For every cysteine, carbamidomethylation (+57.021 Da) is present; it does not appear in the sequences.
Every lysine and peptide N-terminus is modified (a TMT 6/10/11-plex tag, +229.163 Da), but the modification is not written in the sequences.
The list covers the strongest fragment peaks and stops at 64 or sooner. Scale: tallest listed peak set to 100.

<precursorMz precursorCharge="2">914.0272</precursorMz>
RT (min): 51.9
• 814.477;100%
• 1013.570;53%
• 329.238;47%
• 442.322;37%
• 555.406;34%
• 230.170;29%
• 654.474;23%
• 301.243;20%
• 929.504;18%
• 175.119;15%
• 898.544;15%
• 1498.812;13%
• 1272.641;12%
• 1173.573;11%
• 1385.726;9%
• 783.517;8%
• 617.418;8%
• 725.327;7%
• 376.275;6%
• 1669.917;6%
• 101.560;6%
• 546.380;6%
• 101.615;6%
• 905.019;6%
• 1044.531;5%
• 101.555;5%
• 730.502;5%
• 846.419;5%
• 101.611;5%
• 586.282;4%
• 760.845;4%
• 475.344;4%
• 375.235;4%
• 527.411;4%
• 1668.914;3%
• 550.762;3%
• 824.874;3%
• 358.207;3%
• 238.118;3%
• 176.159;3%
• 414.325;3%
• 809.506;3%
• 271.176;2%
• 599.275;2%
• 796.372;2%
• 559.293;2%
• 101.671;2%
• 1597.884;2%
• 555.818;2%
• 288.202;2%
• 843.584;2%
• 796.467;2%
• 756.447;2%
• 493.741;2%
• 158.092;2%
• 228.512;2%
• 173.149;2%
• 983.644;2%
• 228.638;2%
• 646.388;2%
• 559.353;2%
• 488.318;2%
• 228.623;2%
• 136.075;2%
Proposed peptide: VLLVEDDPASALSLR
Match confidence: 0.99
Alternative assignments: -
Modifications: only the fixed ones
Chemical formula: C78[13C]4H140N19[15N]O26
Monoisotopic mass: 1826.0352 Da
Mass error: +2.5 ppm
Bonds covered: 13 of 14
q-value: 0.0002
Observed mass: 1826.040 Da
Order not fixed by the main ion series: P8-A9
Peak labels: 175.12 is y1, 288.20 is y2, 375.24 is y3, 488.32 is y4, 559.35 is y5, 646.39 is y6, 814.48 is y8, 929.50 is y9, 1044.53 is y10, 1173.57 is y11, 1272.64 is y12, 1385.73 is y13, 1498.81 is y14, 329.24 is b1, 442.32 is b2, 555.41 is b3, 654.47 is b4, 783.52 is b5, 898.54 is b6, 1013.57 is b7, 158.09 is y1-NH3, 271.18 is y2-NH3, 358.21 is y3-NH3, 796.47 is y8-H2O, 301.24 is a1, 414.33 is a2, 527.41 is a3, 905.02 is parent-H2O++, 230.17 is intact tag

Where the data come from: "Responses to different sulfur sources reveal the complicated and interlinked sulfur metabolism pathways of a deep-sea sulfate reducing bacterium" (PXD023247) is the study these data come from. The sample material stems from Oceanidesulfovibrio marinus. Conditions of this sample: run type: fraction series; strain: CS1; material: cells. Peptides were generated by digestion with trypsin. Run on Q Exactive Plus, fragmented with HCD.